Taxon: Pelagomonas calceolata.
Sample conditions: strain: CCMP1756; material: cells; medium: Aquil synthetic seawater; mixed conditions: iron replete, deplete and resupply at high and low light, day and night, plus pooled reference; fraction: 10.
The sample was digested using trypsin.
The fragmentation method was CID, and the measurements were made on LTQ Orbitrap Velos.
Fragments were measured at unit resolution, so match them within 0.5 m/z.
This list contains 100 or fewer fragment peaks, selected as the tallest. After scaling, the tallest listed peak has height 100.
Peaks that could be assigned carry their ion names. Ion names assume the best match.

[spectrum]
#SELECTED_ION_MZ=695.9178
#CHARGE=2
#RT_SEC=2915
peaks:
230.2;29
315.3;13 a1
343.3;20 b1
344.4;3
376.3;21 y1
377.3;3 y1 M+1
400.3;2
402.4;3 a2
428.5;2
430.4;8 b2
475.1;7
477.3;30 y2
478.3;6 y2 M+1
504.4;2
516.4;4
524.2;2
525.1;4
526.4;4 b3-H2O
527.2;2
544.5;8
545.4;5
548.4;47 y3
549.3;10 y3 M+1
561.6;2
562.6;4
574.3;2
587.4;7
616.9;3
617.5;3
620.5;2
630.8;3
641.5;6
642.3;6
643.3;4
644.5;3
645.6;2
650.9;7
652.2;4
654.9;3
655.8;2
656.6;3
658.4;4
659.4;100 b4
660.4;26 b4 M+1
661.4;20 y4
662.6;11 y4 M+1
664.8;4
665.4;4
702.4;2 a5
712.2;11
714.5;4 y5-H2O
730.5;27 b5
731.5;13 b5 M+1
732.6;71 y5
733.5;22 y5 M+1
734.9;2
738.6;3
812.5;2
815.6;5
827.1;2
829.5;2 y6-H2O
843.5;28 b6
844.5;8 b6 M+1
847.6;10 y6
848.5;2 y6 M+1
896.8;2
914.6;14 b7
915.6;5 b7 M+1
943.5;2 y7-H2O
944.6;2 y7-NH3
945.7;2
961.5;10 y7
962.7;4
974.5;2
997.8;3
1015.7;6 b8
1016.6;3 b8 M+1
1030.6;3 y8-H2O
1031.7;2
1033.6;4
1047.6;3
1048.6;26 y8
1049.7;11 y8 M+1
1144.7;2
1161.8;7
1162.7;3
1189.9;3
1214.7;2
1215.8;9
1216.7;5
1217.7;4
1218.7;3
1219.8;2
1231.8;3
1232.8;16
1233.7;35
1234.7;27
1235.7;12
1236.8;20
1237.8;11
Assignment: (+229.16)-LSNDAIATK(+229.16)
Estimated probability: 0.99
Molecular formula: C55[13C]8H109N13[15N]2O19; Monoisotopic mass: 1389.8233 Da; Precursor error: -1.6 ppm; Bond coverage: 8 of 8; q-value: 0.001; Stretches of unproven order: none